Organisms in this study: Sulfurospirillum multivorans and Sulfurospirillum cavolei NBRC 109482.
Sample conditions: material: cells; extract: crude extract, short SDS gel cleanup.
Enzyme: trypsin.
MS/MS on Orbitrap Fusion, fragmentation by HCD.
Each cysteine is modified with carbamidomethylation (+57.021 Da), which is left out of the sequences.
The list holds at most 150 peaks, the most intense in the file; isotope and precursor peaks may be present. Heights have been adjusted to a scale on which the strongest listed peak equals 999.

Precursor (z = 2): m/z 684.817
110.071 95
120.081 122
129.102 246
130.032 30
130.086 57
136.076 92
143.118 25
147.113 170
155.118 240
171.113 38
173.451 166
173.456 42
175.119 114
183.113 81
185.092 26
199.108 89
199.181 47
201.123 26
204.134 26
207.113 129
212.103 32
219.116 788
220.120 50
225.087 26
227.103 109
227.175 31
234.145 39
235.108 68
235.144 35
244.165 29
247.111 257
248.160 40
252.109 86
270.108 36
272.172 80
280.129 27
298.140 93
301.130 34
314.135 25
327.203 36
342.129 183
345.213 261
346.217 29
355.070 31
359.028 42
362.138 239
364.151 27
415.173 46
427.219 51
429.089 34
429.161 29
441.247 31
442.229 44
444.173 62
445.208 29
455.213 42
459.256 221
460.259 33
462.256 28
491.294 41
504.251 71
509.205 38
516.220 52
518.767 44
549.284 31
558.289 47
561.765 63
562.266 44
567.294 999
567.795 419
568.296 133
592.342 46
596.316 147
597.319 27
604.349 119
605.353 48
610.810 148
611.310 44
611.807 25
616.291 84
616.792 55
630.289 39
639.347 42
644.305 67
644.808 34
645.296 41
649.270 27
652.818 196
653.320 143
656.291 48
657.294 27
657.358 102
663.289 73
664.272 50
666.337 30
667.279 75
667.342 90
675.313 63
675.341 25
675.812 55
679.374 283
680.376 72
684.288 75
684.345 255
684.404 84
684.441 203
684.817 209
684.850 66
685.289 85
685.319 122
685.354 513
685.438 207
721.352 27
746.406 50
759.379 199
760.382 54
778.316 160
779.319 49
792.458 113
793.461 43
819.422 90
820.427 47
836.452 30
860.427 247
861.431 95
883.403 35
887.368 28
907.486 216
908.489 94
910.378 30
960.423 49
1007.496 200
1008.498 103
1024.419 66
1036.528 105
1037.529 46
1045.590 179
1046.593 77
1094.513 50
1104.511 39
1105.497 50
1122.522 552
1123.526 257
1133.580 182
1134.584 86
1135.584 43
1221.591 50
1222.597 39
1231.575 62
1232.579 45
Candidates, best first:
  M[Oxidation]VDFTYHNPTK (confidence 0.99)
Stretches of unproven order: none
Ions assigned: 110.071: immonium H, 120.081: immonium F, 129.102: y1-H2O, 130.086: y1-NH3, 136.076: immonium Y, 147.113: y1, 183.113: b2-CH4SO, 219.116: a2, 220.120: a2 13C, 247.111: b2, 248.160: y2, 298.140: b3-CH4SO, 327.203: y3-H2O, 345.213: y3, 346.217: y3 13C, 362.138: b3, 364.151: int DFT, 415.173: int YHN, 441.247: y4-H2O, 442.229: y4-NH3, 445.208: b4-CH4SO, 459.256: y4, 460.259: y4 13C, 504.251: y8++, 509.205: b4, 516.220: int TYHN, 561.765: y9++, 562.266: y9++ 13C, 596.316: y5, 597.319: y5 13C, 652.818: p-CH4SO++, 653.320: p-CH4SO++ 13C, 684.817: p++, 685.319: p++ 13C, 759.379: y6, 760.382: y6 13C, 860.427: y7, 861.431: y7 13C, 910.378: b7, 960.423: b8-CH4SO, 1007.496: y8, 1008.498: y8 13C, 1024.419: b8, 1104.511: y9-H2O, 1105.497: y9-NH3, 1122.522: y9, 1123.526: y9 13C, 1221.591: y10, 1222.597: y10 13C